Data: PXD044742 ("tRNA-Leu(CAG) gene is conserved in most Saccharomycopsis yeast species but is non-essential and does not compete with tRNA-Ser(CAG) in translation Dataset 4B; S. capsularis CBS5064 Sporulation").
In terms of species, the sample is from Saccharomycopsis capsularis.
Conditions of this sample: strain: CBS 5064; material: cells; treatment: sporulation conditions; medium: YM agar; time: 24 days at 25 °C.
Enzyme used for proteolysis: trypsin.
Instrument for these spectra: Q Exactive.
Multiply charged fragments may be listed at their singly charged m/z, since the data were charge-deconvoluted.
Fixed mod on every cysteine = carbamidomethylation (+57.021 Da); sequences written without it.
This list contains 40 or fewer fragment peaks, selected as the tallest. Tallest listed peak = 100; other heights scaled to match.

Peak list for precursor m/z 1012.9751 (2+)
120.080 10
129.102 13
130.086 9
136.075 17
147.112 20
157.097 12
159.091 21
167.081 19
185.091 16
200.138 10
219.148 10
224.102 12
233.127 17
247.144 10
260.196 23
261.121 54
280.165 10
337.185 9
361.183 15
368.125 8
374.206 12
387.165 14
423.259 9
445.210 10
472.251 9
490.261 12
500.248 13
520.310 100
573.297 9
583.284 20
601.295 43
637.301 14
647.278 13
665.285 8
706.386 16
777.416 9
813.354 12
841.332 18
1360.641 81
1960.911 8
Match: YGPSLM[+15.9949]PGGNEEAWPYIK
Assignment confidence: 0.90
Mods: oxidation on M6 | Elemental formula: C93H133N21O28S | Theoretical neutral mass: 2023.9350 Da | Precursor mass error: +0.3 ppm | Share of listed intensity explained: 76% | Cleavages seen: 7 of 17 | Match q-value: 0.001 | Protein: 6-phosphogluconate dehydrogenase, decarboxylating (DASC09_037920, A0AAV5QPG0) | Observed mass: 2023.936 Da | Residues the ladder does not order: Y1-M6, P7-E12
Annotation:
129.102 y1-H2O
130.086 y1-NH3
136.075 Imm-Y
147.112 y1
157.097 internal-PS-CO
159.091 Imm-W
167.081 internal-PS-H2O
185.091 internal-PS
233.127 internal-PY-CO
260.196 y2
261.121 internal-PY
374.206 internal-PYI
387.165 b4-H2O
423.259 y3
445.210 internal-PSLM[+15.9949]
500.248 b5-H2O
520.310 y4
601.295 b6-CH4SO
637.301 a6
647.278 b6-H2O
665.285 b6
706.386 y5
777.416 y6
1360.641 y12